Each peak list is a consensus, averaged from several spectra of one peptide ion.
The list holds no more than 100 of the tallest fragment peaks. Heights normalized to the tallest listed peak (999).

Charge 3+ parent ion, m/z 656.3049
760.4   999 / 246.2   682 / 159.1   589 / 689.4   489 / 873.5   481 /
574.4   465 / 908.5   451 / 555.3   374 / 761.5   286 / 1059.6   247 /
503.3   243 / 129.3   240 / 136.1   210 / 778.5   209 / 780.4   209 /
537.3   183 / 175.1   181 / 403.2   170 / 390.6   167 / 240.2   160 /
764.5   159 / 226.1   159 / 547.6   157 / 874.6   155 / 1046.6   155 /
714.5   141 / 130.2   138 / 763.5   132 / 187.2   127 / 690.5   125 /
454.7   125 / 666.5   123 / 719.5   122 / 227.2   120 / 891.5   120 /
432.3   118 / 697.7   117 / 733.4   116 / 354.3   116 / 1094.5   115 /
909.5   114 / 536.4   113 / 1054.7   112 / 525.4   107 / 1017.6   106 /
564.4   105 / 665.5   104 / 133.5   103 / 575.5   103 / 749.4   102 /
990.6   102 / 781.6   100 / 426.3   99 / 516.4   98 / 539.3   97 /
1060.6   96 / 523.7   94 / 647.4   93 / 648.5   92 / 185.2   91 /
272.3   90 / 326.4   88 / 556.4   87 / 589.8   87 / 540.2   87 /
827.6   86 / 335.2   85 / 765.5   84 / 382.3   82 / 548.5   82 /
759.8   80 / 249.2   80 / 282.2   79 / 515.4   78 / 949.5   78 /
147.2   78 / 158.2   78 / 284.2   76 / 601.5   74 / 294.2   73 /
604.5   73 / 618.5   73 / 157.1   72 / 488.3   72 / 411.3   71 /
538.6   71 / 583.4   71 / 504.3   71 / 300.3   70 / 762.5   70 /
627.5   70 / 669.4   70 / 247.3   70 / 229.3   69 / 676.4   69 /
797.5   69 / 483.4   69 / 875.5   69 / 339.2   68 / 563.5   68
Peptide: GSHGSEPQQWLADAAADAR
Match confidence: high, 99%
Runners-up: nothing close
Modified residues: none | Molecular formula: C82H123N27O30 | Theoretical neutral mass: 1965.8929 Da | Backbone bonds with an ion: 14 of 18 | Stretches of unproven order: G1-H3, P7-Q8, A16-D17
Interpreted peaks: 175.1 -> y(1), 246.2 -> y(2), 432.3 -> y(4), 503.3 -> y(5), 574.4 -> y(6), 689.4 -> y(7), 760.4 -> y(8), 873.5 -> y(9), 1059.6 -> y(10), 282.2 -> b(3), 339.2 -> b(4), 426.3 -> b(5), 555.3 -> b(6), 780.4 -> b(8), 908.5 -> b(9), 1094.5 -> b(10), 604.5 -> b(11)^2+, 157.1 -> y(1)-18, 158.2 -> y(1)-17, 229.3 -> y(2)-17, 159.1 -> imm(W), 504.3 -> y(5) M+1, 575.5 -> y(6) M+1, 690.5 -> y(7) M+1, 761.5 -> y(8) M+1, 781.6 -> b(8) M+1, 874.6 -> y(9) M+1, 909.5 -> b(9) M+1, 1060.6 -> y(10) M+1

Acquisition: Sample source (organism): Zea mays. Fragmented using HCD. Fragment tolerance: 0.5 m/z.